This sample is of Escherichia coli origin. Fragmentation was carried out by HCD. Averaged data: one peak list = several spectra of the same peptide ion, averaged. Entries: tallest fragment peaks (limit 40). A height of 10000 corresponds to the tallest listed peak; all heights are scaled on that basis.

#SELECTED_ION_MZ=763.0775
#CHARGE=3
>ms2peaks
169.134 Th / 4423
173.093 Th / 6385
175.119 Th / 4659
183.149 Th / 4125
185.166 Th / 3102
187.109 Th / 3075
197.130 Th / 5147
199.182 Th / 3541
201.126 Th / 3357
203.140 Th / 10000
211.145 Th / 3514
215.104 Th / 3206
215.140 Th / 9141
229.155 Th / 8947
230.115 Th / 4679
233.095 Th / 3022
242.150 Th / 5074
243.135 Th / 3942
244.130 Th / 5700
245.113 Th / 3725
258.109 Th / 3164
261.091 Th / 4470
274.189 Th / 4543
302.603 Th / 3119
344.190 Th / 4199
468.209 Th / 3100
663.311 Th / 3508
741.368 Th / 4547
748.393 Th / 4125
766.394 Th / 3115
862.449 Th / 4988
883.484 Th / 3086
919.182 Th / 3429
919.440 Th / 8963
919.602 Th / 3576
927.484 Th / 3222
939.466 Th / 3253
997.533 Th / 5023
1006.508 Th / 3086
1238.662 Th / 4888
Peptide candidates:
1) VDLQAKLDNLQQEIDFLTAL - 0.90
Modifications: none
Theoretical neutral mass: 2286.2107 Da
Bonds covered: 6 of 19
Fragment ions:
203.140	y2 +AL
215.104	b2 +VD
883.484	b8
997.533	b9 +N
748.393	b13++
862.449	b15++ +ID
187.109	a2